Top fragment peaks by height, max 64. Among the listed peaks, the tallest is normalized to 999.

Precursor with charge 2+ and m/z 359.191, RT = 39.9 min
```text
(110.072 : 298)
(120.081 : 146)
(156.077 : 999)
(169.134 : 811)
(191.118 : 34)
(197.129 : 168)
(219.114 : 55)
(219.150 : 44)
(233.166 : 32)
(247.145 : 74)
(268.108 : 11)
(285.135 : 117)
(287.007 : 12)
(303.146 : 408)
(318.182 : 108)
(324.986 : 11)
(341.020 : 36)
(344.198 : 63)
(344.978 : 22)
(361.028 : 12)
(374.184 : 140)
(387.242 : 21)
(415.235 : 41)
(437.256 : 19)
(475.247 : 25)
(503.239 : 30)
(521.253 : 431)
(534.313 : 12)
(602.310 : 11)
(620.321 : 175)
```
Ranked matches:
  PVFAFH - very high, 99%
Modifications: none
Elemental formula: C37H48N8O7
Calculated mass: 716.3646 Da
Intensity explained: 95%
Cleavages seen: 5 of 5
From protein: Probable ATP-dependent RNA helicase DDX17 (DDX17, Q92841)
Assignments:
mz,ion
156.077,y1
169.134,a2
521.253,y4
303.146,y2
110.072,imm H
620.321,y5
197.129,b2
120.081,imm F
374.184,y3
285.135,y2-H2O
318.182,int(VFA)
247.145,int(VF)
344.198,b3
219.114,int(FA)
219.150,int(VF-CO)
415.235,b4
191.118,int(FA-CO)
503.239,y4-H2O
387.242,a4

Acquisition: Material from Homo sapiens was analysed. These are HCD spectra.